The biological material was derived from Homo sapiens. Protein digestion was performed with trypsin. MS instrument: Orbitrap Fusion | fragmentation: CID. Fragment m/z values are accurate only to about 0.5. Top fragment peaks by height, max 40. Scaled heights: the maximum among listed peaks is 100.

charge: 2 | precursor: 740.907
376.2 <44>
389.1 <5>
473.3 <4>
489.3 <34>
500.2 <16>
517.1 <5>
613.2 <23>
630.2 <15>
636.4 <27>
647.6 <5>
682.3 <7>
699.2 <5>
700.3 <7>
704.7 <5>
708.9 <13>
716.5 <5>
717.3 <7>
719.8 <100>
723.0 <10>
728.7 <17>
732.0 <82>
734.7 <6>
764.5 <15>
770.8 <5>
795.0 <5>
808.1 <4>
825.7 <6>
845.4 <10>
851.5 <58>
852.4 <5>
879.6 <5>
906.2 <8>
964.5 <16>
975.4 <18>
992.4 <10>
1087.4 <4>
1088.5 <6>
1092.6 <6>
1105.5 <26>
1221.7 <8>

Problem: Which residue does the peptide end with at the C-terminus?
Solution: Lysine, symbol K.

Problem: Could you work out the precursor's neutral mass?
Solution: It is 1479.799 Da, since (m/z − 1.00728) × 2 gives that value.

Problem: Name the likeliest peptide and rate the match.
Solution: QMEQISQFLK[TMT6plex]
How sure: 0.99

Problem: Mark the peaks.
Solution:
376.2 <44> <y1>
389.1 <5> <b3>
473.3 <4> <?>
489.3 <34> <y2>
500.2 <16> <b4-NH3>
517.1 <5> <b4>
613.2 <23> <b5-NH3>
630.2 <15> <b5>
636.4 <27> <y3>
647.6 <5> <?>
682.3 <7> <?>
699.2 <5> <b6-H2O>
700.3 <7> <b6-NH3>
704.7 <5> <?>
708.9 <13> <?>
716.5 <5> <?>
717.3 <7> <b6>
719.8 <100> <?>
723.0 <10> <?>
728.7 <17> <?>
732.0 <82> <precursor-H2O 2+>
734.7 <6> <?>
764.5 <15> <y4>
770.8 <5> <?>
795.0 <5> <?>
808.1 <4> <?>
825.7 <6> <?>
845.4 <10> <b7>
851.5 <58> <y5>
852.4 <5> <y5 isotope>
879.6 <5> <?>
906.2 <8> <?>
964.5 <16> <y6>
975.4 <18> <b8-NH3>
992.4 <10> <b8>
1087.4 <4> <b9-H2O>
1088.5 <6> <b9-NH3>
1092.6 <6> <y7>
1105.5 <26> <b9>
1221.7 <8> <y8>

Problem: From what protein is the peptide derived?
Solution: Transgelin-3 (TAGLN3, Q9UI15), residues 89 to 98.